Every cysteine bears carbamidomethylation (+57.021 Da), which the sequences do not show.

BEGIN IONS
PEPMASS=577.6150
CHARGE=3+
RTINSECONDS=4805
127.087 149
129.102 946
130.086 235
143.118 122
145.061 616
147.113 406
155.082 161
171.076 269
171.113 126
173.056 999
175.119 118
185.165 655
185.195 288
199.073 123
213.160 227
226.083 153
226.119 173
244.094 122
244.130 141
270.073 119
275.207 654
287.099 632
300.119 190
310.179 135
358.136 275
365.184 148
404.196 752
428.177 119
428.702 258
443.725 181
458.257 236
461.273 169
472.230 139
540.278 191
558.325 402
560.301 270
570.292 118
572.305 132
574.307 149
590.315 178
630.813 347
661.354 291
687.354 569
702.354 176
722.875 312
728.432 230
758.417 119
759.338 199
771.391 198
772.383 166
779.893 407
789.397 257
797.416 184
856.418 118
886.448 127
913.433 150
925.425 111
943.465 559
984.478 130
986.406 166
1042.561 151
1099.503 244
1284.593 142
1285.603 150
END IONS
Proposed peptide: [Carbamyl]-ENAIDRAEQAEADKK (50%); [Carbamyl]-ENALDRAEQAEADKK (50%)
Fragment ions, assuming the first:
129.102 y(1)-H2O
130.086 y(1)-NH3
145.061 a(1)
147.113 y(1)
173.056 b(1)
244.130 DK internal
270.073 b(2)-NH3
275.207 y(2)
287.099 b(2)
358.136 b(3)
461.273 y(4)
572.305 y(5)-H2O
590.315 y(5)
630.813 y(11)^2
661.354 y(6)
687.354 y(12)^2
722.875 y(13)^2
772.383 y(7)-NH3
779.893 y(14)^2

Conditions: This one is from Homo sapiens. For digestion, trypsin was used. Spectra were acquired by HCD fragmentation.